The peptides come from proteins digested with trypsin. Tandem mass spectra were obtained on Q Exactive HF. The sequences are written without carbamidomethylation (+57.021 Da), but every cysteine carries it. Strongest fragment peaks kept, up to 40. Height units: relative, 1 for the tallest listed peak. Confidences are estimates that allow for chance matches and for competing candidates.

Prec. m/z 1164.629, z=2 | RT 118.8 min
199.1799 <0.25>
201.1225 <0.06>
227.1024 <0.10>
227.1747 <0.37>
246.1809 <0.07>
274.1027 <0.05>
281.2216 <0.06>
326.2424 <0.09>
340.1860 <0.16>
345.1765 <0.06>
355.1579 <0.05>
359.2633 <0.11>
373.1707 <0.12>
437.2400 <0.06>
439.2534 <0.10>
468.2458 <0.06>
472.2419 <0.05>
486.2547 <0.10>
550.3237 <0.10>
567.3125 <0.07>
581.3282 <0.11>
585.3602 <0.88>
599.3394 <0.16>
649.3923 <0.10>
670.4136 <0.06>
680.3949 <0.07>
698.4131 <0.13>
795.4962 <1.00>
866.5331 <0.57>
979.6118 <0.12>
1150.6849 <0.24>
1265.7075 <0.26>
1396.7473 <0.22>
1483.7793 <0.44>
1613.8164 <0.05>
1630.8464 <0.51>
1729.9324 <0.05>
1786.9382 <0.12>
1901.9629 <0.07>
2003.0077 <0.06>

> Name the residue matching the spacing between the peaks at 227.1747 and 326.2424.
Gap: 99.0677 | Match: valine (V) | Residue mass: 99.0684

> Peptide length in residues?
It contains 22 residues.

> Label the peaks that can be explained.
199.1799: a_2 | 201.1225: int(VT) | 227.1024: int(PE) | 227.1747: b_2 | 246.1809: y_2 | 274.1027: int(TDG) | 326.2424: b_3 | 340.1860: int(LPE) | 359.2633: y_3 | 373.1707: int(VTDG) | 437.2400: int(PLPE) | 439.2534: int(PEIV) | 550.3237: int(PLPEI) | 581.3282: b_6-H2O | 585.3602: y_5 | 599.3394: b_6 | 649.3923: int(PLPEIV) | 670.4136: a_7 | 680.3949: b_7-H2O | 698.4131: b_7 | 795.4962: y_7 | 866.5331: y_8 | 979.6118: y_9 | 1150.6849: y_11 | 1265.7075: y_12 | 1396.7473: y_13 | 1483.7793: y_14 | 1786.9382: y_17 | 1901.9629: y_18 | 2003.0077: y_19

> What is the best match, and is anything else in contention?
LIVTDGVFSMDGNIAPLPEIVK - very high